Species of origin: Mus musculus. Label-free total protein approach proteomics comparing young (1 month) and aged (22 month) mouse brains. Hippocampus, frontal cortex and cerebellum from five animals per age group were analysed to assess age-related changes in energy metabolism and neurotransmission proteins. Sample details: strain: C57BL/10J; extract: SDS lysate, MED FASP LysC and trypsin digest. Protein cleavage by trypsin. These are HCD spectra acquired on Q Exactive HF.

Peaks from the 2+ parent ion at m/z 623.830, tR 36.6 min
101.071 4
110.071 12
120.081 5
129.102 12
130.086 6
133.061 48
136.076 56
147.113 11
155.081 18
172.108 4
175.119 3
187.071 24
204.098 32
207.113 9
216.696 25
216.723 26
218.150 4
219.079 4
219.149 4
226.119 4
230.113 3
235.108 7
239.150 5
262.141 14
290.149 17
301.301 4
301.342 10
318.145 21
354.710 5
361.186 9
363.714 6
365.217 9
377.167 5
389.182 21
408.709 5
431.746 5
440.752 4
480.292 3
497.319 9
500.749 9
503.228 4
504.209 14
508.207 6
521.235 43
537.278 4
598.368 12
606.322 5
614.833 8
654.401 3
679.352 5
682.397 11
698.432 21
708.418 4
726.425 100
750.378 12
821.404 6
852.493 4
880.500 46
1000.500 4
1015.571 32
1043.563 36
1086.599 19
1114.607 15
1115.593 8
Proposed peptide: VRIQTQPGYAN
Match confidence: 99%
Runners-up: none found
Modifications: none
Elemental formula: C54H87N17O17
Bond coverage: 6 of 10
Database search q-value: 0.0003
Protein match: Solute carrier family 25 member 3 (Slc25a3, Q8VEM8)
Residues: 183-193
Precursor neutral mass: 1245.645 Da
Order not shown by the fragments: V1-Q4, P7-G8
Labelled peaks:
101.071 → Imm-Q
133.061 → y1
136.076 → Imm-Y
155.081 → int PG
187.071 → y2-NH3
204.098 → y2
207.113 → int YA-CO
226.119 → int QP
230.113 → int QT
235.108 → int YA
239.150 → b2-NH3
318.145 → int PGY
354.710 → b6-H2O++
363.714 → b6++
389.182 → int PGYA
431.746 → b8-H2O++
440.752 → b8++
480.292 → b4-NH3
497.319 → b4
504.209 → y5-NH3
521.235 → y5
598.368 → b5
698.432 → a6
708.418 → b6-H2O
726.425 → b6
880.500 → b8
1015.571 → a9
1043.563 → b9
1086.599 → a10
1114.607 → b10